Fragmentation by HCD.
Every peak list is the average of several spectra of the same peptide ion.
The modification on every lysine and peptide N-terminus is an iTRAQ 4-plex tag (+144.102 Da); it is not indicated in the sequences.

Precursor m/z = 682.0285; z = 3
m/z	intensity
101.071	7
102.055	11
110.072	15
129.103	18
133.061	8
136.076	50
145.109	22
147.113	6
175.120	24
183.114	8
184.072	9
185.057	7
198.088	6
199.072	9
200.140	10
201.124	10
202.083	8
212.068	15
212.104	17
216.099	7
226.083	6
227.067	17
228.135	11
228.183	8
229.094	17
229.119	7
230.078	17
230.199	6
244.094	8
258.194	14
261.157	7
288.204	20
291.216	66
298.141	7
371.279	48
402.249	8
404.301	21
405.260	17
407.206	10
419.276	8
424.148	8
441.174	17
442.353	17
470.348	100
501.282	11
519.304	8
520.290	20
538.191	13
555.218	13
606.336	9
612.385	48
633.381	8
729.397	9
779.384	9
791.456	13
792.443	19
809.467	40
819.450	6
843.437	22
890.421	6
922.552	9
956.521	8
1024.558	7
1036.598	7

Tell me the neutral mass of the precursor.
2043.064 Da, obtained as 3 × (m/z − 1.00728).

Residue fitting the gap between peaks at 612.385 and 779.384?
The separation is 166.999, consistent with serine (S) with phosphorylation at residue mass 166.998.

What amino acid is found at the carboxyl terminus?
Arginine (R)

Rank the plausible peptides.
* ILVPNNDNIQS[Phospho]PNIIR, very strong

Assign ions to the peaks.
{"470.348": "b3", "612.385": "y5", "371.279": "b2", "809.467": "y7-H3PO4", "175.120": "y1", "145.109": "intact tag", "288.204": "y2", "442.353": "a3", "441.174": "internal-PNND", "258.194": "b1", "555.218": "internal-PNNDN", "779.384": "y6", "922.552": "y8-H3PO4", "101.071": "immonium Q", "1036.598": "y9-H3PO4", "1024.558": "b8", "890.421": "y7-NH3", "230.199": "a1"}

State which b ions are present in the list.
b1, b2, b3 and b8.

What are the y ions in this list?
y1, y2, y5 and y6.

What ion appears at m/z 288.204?
m/z 288.204 is labelled y2, which refers to the last 2 residues (IR), charge 1+.